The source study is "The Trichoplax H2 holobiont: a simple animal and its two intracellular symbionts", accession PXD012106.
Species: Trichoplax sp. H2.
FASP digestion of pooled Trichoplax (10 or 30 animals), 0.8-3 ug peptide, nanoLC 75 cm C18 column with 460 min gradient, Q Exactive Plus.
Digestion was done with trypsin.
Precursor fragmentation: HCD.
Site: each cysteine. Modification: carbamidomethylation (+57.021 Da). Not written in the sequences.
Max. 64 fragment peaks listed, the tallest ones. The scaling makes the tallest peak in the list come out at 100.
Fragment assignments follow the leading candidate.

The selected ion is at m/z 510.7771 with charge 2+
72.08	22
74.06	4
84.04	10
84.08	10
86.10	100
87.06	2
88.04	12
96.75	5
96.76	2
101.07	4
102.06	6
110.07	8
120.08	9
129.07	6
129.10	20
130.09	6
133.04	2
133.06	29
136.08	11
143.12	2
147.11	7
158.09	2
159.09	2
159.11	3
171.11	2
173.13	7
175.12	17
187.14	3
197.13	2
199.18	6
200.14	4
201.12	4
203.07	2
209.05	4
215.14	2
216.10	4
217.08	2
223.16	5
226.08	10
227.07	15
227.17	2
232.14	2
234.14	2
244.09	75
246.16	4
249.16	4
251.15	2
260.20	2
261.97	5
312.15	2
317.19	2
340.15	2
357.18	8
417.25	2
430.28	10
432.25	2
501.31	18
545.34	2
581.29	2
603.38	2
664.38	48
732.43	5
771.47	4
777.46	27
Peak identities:
86.10 → imm L/I
244.09 → b2
664.38 → y6
777.46 → y7
501.31 → y5
175.12 → y1
227.07 → b2-NH3
88.04 → a1
136.08 → imm Y
430.28 → y4
226.08 → b2-H2O
84.04 → imm Q-NH3
357.18 → b3
246.16 → y2
101.07 → imm Q
216.10 → a2
317.19 → y3
158.09 → y1-NH3
340.15 → b3-NH3
Best match: DQIYALAAR - very high, 99%
Modifications: none
Chemical formula: C45H73N13O14
Calculated mass: 1019.5400 Da
Source protein: Otoancorin (TRIADDRAFT_63601, B3RMR4)
Protein positions: 590-598
Observed mass: 1019.540 Da
Residues the ladder does not order: D1-Q2